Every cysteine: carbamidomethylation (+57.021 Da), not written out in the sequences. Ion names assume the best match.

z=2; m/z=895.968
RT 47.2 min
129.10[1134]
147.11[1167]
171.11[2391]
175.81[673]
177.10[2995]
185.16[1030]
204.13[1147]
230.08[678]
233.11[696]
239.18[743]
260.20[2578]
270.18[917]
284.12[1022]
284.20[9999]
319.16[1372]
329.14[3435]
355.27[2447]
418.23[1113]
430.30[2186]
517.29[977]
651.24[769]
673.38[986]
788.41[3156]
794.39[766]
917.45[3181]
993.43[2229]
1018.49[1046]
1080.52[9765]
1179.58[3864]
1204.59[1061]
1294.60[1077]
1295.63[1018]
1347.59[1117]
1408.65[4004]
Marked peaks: [(147.11, "y1"), (260.20, "y2"), (430.30, "y4"), (673.38, "y6"), (788.41, "y7"), (917.45, "y8"), (1080.52, "y9"), (1179.58, "y10"), (1294.60, "y11"), (1408.65, "y12"), (171.11, "b2"), (284.20, "b3"), (129.10, "y1-H2O"), (230.08, "int(ND)"), (270.18, "int(GLV)"), (329.14, "int(VND)")]
Proposed sequence: IGLVNDVYEDQDAVLK
Est. probability: 0.90
PTMs: none; Elemental formula: C79H127N19O28; Theoretical neutral mass: 1789.9098 Da; Cleavages seen: 12 of 15; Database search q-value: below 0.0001; Protein: Enoyl-CoA hydratase (RAM_25440, A0A9R0NZK1); Organism: Amycolatopsis mediterranei

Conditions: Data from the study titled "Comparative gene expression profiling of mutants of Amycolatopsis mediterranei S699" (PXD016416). Taxon: Amycolatopsis mediterranei S699. Sample conditions: material: cells. Digestion enzyme: trypsin. Data were collected on Q Exactive.